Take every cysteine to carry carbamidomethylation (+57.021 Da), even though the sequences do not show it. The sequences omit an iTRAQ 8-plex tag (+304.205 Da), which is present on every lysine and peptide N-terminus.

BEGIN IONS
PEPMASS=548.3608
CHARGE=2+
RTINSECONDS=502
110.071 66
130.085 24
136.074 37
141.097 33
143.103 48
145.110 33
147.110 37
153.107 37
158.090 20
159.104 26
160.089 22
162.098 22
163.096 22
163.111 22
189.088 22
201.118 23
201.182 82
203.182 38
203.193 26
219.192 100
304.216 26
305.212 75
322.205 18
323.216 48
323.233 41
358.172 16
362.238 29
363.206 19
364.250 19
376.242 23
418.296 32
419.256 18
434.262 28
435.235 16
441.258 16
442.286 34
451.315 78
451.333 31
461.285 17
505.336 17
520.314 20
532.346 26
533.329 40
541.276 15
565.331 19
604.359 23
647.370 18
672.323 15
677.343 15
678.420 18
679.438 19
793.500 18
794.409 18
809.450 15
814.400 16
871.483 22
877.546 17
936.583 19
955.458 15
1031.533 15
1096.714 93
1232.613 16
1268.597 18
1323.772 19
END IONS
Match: LVLPPPR, about even, 60%; alternatively another sequence or form, about even, 40%
Ions assigned: 678.420 -> y6; 418.296 -> b1; 158.090 -> y1-17; 305.212 -> tag ion

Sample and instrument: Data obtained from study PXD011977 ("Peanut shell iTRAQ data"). Taxon: Arachis hypogaea. The sample: run type: fraction series; material: shell; extract: high-pH reversed-phase peptide fraction; itraq channels: mixed treatment conditions. Proteolytic enzyme: trypsin. The spectra were recorded on TripleTOF 5600.